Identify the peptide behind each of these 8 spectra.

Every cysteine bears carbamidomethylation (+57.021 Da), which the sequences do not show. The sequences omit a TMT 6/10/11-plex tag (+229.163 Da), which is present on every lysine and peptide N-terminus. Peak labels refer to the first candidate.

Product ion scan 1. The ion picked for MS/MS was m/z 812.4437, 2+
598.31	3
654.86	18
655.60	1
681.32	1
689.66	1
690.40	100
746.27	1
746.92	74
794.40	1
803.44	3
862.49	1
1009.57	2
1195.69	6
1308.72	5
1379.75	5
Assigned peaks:
862.49 b6
1009.57 b7
1195.69 b9
1308.72 b10
654.86 b10++
1379.75 b11
681.32 b5-H2O
803.44 precursor-H2O++
Match: LGPSDYFGEIALL [highly likely, 90%]
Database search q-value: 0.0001 | Neutral mass: 1622.873 Da | Specificity: one end was not made by the enzyme

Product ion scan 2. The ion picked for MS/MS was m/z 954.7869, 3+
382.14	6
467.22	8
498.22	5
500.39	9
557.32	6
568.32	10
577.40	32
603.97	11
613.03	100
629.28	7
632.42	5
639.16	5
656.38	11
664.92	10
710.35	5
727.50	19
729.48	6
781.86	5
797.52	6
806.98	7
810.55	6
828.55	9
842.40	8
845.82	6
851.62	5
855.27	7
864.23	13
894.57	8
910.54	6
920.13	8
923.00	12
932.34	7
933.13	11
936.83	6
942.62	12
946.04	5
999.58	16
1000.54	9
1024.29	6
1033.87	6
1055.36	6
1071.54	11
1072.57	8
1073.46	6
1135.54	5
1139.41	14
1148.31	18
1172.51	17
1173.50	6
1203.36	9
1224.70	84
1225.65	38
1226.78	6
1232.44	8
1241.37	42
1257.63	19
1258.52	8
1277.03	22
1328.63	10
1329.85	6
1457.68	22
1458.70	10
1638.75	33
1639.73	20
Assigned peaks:
382.14 y3
568.32 y4
710.35 y6
797.52 y7
1172.51 y10
1638.75 y15
557.32 b3
656.38 b4
727.50 b5
828.55 b6
942.62 b8
999.58 b9
500.39 b9++
577.40 b11++
1224.70 b12
613.03 b12++
781.86 b16++
894.57 b18++
1148.31 b23++
1241.37 b24++
1277.03 b25++
810.55 b6-H2O
729.48 b15-H2O++
1000.54 b9 M+1
1173.50 y10 M+1
1225.65 b12 M+1
1639.73 y15 M+1
Match: QAQVATGGGPGAPPGSQPDYSAAWAEY [almost certain, 99%]
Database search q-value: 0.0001 | Neutral mass: 2861.339 Da | Specificity: one end was not made by the enzyme

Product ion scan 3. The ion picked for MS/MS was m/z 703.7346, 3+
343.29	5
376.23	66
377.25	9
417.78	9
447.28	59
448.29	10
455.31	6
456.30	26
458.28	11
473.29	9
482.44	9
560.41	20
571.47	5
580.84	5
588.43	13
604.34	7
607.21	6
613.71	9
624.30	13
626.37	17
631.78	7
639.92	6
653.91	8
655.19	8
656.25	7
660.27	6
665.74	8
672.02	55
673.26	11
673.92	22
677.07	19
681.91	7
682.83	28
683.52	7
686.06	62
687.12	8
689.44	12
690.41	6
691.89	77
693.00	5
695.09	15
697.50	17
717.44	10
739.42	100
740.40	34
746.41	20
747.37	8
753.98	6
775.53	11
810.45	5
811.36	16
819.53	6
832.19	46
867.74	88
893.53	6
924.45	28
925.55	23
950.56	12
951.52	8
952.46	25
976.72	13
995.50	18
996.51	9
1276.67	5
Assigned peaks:
376.23 y1
447.28 y2
560.41 y3
689.44 y4
746.41 y5
686.06 y13++
458.28 b2
626.37 b4
739.42 b5
893.53 b7
950.56 b8
588.43 b11++
631.78 b12++
682.83 b13++
775.53 b15++
832.19 b16++
867.74 b17++
571.47 y10-H2O++
677.07 y13-H2O++
377.25 y1 M+1
448.29 y2 M+1
690.41 y4 M+1
740.40 b5 M+1
747.37 y5 M+1
951.52 b8 M+1
Match: DLPALPGGPAGSTGELAK [almost certain, 99%]
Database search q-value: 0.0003 | Neutral mass: 2108.182 Da | Specificity: one end was not made by the enzyme

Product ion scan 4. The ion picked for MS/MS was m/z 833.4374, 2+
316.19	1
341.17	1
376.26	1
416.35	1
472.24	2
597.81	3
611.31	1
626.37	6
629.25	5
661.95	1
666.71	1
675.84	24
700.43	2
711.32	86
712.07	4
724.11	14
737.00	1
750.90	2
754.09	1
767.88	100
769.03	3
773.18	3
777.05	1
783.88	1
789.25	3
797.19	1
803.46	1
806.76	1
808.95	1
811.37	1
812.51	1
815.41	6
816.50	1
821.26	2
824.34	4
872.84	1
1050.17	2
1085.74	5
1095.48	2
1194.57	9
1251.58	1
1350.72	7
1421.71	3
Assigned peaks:
316.19 y3
472.24 y5
815.41 y8
1095.48 b7
1194.57 b8
1251.58 b9
1350.72 b10
1421.71 b11
824.34 precursor-H2O++
816.50 y8 M+1
Match: LYANCEDVGVAIL [highly likely, 90%]
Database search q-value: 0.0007 | Neutral mass: 1664.860 Da | Specificity: one end was not made by the enzyme

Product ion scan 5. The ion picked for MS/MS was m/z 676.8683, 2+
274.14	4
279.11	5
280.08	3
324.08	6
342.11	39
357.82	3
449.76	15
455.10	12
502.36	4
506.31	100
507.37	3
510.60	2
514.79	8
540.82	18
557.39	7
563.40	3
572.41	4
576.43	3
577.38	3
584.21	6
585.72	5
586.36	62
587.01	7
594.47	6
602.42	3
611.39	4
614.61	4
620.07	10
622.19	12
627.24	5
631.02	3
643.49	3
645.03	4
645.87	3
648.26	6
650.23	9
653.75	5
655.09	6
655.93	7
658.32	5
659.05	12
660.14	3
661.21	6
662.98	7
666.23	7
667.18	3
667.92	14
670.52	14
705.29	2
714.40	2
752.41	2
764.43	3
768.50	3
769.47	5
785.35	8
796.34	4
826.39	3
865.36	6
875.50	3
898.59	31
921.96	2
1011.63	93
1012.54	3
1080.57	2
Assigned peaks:
342.11 y2
455.10 y3
796.34 y6
557.39 b3
670.52 b4
785.35 b5
898.59 b6
1011.63 b7
324.08 y2-H2O
667.92 precursor-H2O++
1012.54 b7 M+1
Match: DVIIDLLCY [almost certain, 99%]
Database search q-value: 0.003 | Neutral mass: 1351.722 Da | Specificity: one end was not made by the enzyme

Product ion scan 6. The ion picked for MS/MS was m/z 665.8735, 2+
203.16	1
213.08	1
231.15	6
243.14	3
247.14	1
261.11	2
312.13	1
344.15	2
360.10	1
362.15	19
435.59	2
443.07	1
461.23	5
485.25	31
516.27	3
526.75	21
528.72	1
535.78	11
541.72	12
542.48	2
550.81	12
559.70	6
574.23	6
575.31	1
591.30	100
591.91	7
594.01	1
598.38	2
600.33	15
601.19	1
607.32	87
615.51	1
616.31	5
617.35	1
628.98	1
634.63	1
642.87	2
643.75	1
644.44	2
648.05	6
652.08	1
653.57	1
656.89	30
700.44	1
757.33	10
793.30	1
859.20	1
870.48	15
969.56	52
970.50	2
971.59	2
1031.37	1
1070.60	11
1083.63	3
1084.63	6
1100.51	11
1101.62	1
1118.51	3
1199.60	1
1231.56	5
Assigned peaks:
261.11 y2
362.15 y3
461.23 y4
574.23 y5
757.33 b5
870.48 b6
969.56 b7
1070.60 b8
1199.60 b9
243.14 y2-H2O
616.31 a4
656.89 precursor-H2O++
575.31 y5 M+1
Match: NQDGLLVTEL [almost certain, 99%]
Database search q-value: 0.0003 | Neutral mass: 1329.732 Da | Specificity: one end was not made by the enzyme

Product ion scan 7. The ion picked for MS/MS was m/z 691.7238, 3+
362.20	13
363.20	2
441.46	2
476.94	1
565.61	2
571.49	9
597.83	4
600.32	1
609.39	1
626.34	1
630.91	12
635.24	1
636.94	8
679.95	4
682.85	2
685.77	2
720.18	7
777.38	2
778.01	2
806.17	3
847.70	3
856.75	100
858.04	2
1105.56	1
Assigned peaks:
362.20 y3
626.34 b4
720.18 b10++
777.38 b11++
806.17 b12++
856.75 b13++
679.95 y11-H2O++
847.70 b13-H2O++
685.77 precursor-H2O+++
363.20 y3 M+1
Match: ADPLALAAEKDGTPVF [highly likely, 90%]
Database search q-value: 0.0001 | Neutral mass: 2072.150 Da | Specificity: one end was not made by the enzyme

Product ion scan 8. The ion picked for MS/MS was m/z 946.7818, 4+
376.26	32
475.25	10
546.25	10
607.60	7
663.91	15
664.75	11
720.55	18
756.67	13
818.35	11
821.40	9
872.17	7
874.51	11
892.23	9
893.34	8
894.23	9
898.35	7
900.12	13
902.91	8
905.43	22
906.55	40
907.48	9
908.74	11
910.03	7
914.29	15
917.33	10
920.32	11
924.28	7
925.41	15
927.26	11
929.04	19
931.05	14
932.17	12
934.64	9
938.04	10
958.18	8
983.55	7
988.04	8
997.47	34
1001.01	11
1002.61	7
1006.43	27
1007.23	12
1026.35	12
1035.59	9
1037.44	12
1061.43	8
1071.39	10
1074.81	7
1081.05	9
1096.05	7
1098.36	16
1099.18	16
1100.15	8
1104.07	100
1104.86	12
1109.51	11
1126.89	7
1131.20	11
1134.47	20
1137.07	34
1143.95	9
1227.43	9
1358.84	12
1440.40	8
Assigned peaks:
376.26 y1
475.25 y2
546.25 y3
818.35 y6
905.43 y7
1143.95 y21++
1109.51 y29+++
607.60 b7++
663.91 b8++
720.55 b9++
906.55 b14++
1006.43 b16++
1134.47 b19++
1227.43 b21++
934.64 y16-H2O++
983.55 b5-H2O
997.47 b16-H2O++
Match: VEVSKVLILGSGGLSIGQAGEFDYSGSQAVK at M+1 [almost certain, 98%]
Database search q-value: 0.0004 | Neutral mass: 3783.098 Da (M+1 peak)

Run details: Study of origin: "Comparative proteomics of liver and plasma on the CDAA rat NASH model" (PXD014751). The sample is from Rattus norvegicus. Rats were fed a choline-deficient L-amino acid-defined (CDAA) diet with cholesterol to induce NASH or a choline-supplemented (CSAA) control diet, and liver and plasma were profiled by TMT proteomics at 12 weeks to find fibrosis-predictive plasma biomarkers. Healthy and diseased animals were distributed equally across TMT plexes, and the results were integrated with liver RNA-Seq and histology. Liver homogenised, or plasma depleted of six abundant proteins; SDS denaturation, TCEP/iodoacetamide, acetone precipitation, trypsin/LysC digest, TMT labelling, high-pH reversed-phase fractionation into 8 fractions; nanoLC C18 75 cm, Orbitrap Fusion Lumos SPS-MS3. Conditions of this sample: strain: Han Wistar (RjHan:WI); time: 12 weeks on diet; diet: CDAA and CSAA animals mixed in one TMT plex. Proteolytic enzyme: trypsin. How were the spectra acquired? On Orbitrap Fusion Lumos, using CID. Expect fragment mass errors of up to 0.5 m/z.